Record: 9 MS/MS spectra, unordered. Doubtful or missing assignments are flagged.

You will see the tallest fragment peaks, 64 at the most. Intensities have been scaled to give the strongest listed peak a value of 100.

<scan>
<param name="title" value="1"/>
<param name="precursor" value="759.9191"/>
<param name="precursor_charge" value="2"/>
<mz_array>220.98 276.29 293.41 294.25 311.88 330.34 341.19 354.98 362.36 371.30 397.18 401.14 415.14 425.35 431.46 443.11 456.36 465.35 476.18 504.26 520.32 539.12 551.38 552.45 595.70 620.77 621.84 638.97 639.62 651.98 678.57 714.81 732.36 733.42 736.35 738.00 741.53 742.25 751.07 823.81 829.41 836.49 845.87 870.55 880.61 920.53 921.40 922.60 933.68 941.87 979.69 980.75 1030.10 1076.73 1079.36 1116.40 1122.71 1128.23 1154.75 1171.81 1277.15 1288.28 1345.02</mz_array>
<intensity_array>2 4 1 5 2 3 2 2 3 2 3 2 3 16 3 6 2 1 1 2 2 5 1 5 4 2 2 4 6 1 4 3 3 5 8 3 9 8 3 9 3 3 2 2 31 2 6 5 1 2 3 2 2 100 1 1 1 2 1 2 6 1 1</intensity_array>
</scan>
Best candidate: (ac)-LSSLPVGPSFLGFR 0.80
Precursor neutral mass: 1517.824 Da
Peak assignments:
* 823.81 = y7
* 880.61 = y8
* 979.69 = y9
* 1076.73 = y10
* 539.12 = y10 2+
* 595.70 = y11 2+
* 638.97 = y12 2+
* 330.34 = b3
* 362.36 = y3-NH3
* 425.35 = b4-H2O
* 678.57 = b7-H2O
* 751.07 = prec-H2O 2+
* 980.75 = y9 isotope

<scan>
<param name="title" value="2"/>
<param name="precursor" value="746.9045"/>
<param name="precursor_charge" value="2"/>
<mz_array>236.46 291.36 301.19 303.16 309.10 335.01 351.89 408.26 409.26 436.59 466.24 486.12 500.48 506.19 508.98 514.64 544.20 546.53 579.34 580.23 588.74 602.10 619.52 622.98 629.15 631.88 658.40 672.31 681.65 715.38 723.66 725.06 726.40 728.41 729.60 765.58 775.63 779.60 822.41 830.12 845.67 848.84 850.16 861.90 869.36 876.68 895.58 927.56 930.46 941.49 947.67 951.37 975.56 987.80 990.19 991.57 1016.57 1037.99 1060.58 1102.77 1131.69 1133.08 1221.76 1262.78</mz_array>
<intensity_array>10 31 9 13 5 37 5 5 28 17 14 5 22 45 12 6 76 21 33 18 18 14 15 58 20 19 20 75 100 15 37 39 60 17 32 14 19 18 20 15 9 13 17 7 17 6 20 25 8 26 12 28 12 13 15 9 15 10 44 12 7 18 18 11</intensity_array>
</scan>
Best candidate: (+26)-GAVHDVKDVLDSVL 0.80
Precursor neutral mass: 1491.794 Da
Peak assignments:
* 546.53 = y5
* 987.80 = y9
* 1102.77 = y10
* 506.19 = b5
* 947.67 = b9
* 1060.58 = b10
* 1262.78 = b12
* 681.65 = b13 2+
* 715.38 = b7-H2O
* 930.46 = b9-NH3

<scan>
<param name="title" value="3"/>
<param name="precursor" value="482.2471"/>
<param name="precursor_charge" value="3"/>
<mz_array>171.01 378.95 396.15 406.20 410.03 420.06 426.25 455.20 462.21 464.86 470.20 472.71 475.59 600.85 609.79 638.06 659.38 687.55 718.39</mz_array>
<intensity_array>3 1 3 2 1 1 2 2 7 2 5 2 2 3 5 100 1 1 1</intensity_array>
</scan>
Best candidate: unassigned
Precursor neutral mass: 1443.719 Da

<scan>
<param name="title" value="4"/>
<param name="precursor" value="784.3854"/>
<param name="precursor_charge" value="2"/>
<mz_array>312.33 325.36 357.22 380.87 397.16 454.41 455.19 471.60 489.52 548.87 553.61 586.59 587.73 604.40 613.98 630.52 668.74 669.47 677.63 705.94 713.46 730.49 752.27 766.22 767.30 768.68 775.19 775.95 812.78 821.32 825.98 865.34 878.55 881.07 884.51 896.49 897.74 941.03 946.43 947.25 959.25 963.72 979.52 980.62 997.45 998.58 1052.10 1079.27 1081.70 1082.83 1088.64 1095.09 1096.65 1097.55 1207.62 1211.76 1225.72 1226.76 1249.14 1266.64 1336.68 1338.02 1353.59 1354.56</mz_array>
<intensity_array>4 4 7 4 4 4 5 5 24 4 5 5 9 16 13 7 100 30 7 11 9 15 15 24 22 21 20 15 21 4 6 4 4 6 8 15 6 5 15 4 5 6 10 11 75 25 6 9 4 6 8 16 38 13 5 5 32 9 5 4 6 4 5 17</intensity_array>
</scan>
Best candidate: TLQEVTEM(diox)DSVKR 0.90
Chemical formula: C63H110N18O26S; Taxon: Homo sapiens; Precursor neutral mass: 1566.756 Da
Peak assignments:
* 489.52 = y4
* 604.40 = y5
* 896.49 = y7
* 997.45 = y8
* 1096.65 = y9
* 548.87 = y9 2+
* 1225.72 = y10
* 1353.59 = y11
* 677.63 = y11 2+
* 878.55 = y7-H2O
* 979.52 = y8-H2O
* 980.62 = y8-NH3
* 1207.62 = y10-H2O
* 1336.68 = y11-NH3
* 668.74 = y11-H2O 2+
* 325.36 = b3-H2O
* 454.41 = b4-H2O
* 455.19 = b4-NH3
* 946.43 = b8-H2O
* 947.25 = b8-H2O isotope
* 998.58 = y8 isotope
* 1097.55 = y9 isotope
* 1226.76 = y10 isotope

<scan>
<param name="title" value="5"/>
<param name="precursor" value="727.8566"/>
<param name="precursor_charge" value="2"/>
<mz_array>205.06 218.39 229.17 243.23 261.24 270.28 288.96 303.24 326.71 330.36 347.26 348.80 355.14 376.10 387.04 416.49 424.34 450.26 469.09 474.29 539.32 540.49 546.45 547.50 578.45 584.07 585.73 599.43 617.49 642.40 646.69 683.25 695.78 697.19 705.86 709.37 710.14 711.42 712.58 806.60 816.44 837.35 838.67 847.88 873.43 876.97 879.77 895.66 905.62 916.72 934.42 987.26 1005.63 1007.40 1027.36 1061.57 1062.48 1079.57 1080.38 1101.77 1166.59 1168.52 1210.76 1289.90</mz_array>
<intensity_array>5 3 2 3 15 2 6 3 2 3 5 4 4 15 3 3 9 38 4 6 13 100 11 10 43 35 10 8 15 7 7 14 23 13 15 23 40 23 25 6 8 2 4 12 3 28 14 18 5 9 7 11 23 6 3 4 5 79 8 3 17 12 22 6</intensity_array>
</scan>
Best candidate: (+26)-DFSPSGIFGAFQR 0.85
Taxon: Homo sapiens; Precursor neutral mass: 1453.699 Da
Peak assignments:
* 303.24 = y2
* 450.26 = y3
* 578.45 = y5
* 895.66 = y8
* 1079.57 = y10
* 540.49 = y10 2+
* 1166.59 = y11
* 584.07 = y11 2+
* 288.96 = b2
* 376.10 = b3
* 617.49 = b6
* 934.42 = b9
* 1005.63 = b10
* 1061.57 = y10-H2O
* 1062.48 = y10-NH3
* 599.43 = b6-H2O
* 261.24 = a2
* 1080.38 = y10 isotope

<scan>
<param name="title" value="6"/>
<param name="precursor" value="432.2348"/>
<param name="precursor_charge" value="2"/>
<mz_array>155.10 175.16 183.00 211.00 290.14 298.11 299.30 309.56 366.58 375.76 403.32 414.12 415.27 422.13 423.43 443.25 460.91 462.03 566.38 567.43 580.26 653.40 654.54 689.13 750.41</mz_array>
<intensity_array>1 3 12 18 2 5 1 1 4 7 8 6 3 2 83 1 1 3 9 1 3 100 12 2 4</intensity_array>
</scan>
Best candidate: no reliable match
Precursor neutral mass: 862.455 Da

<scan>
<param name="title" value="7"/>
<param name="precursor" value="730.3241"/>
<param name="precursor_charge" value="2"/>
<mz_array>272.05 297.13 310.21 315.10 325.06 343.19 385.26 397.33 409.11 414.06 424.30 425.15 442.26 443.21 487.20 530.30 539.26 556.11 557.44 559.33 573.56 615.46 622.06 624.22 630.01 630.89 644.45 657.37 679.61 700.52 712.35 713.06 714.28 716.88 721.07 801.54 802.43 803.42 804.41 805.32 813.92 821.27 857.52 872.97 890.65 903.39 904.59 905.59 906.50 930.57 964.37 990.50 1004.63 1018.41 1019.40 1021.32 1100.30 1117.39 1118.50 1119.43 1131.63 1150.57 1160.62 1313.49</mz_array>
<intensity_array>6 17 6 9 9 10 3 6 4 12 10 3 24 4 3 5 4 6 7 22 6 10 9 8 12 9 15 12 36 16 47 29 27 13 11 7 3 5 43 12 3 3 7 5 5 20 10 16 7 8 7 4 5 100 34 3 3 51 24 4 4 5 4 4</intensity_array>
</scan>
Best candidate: GDGLVDVM(ox)W(diox)EYK 0.90
Chemical formula: C64H94N14O23S; Taxon: Homo sapiens; Precursor neutral mass: 1458.634 Da
Peak assignments:
* 310.21 = y2
* 657.37 = y4
* 804.41 = y5
* 903.39 = y6
* 1018.41 = y7
* 1117.39 = y8
* 559.33 = y8 2+
* 644.45 = y10 2+
* 343.19 = b4
* 442.26 = b5
* 803.42 = b8
* 1021.32 = b9
* 1150.57 = b10
* 1313.49 = b11
* 325.06 = b4-H2O
* 424.30 = b5-H2O
* 539.26 = b6-H2O
* 315.10 = a4
* 425.15 = b5-H2O isotope
* 443.21 = b5 isotope
* 805.32 = y5 isotope
* 904.59 = y6 isotope
* 1019.40 = y7 isotope
* 1118.50 = y8 isotope

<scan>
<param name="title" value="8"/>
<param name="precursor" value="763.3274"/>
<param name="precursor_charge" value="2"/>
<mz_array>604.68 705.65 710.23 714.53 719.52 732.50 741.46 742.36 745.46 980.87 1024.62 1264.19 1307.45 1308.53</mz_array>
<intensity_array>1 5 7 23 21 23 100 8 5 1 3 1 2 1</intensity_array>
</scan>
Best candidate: no peptide assigned
Precursor neutral mass: 1524.640 Da

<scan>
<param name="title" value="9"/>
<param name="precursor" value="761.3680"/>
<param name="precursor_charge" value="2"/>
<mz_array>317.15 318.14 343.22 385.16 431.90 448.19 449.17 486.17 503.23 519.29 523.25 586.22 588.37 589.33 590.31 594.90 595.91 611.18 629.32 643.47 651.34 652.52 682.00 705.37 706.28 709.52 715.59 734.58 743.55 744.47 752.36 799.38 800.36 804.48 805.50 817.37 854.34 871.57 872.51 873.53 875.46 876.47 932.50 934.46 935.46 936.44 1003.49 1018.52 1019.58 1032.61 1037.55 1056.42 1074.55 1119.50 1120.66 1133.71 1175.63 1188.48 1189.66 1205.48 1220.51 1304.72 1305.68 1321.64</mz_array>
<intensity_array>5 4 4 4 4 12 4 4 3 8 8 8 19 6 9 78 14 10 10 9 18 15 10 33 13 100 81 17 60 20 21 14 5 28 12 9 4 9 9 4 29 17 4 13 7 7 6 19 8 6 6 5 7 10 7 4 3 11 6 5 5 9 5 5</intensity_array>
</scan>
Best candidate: GE(me)TTTE(me)AVDAATAEK 0.85
Chemical formula: C62H104N16O28; Taxon: Streptococcus sp.; Precursor neutral mass: 1520.721 Da
Peak assignments:
* 448.19 = y4
* 519.29 = y5
* 590.31 = y6
* 705.37 = y7
* 804.48 = y8
* 875.46 = y9
* 1018.52 = y10
* 1119.50 = y11
* 1220.51 = y12
* 1321.64 = y13
* 817.37 = b8
* 932.50 = b9
* 1003.49 = b10
* 1074.55 = b11
* 1175.63 = b12
* 1304.72 = y13-NH3
* 385.16 = b4-H2O
* 486.17 = b5-H2O
* 629.32 = b6-H2O
* 799.38 = b8-H2O
* 1056.42 = b11-H2O
* 752.36 = prec-H2O 2+
* 449.17 = y4 isotope
* 706.28 = y7 isotope
* 800.36 = b8-H2O isotope
* 805.50 = y8 isotope
* 876.47 = y9 isotope
* 1019.58 = y10 isotope
* 1120.66 = y11 isotope
* 1305.68 = y13-NH3 isotope

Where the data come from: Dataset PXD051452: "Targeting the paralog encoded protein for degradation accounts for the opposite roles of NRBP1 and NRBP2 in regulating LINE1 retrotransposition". Taxon: Homo sapiens. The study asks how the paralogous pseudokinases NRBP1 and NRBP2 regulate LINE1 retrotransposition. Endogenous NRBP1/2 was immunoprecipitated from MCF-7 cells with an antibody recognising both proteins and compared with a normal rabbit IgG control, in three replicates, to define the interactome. The digestion used trypsin. Fragment m/z values are accurate only to about 0.5.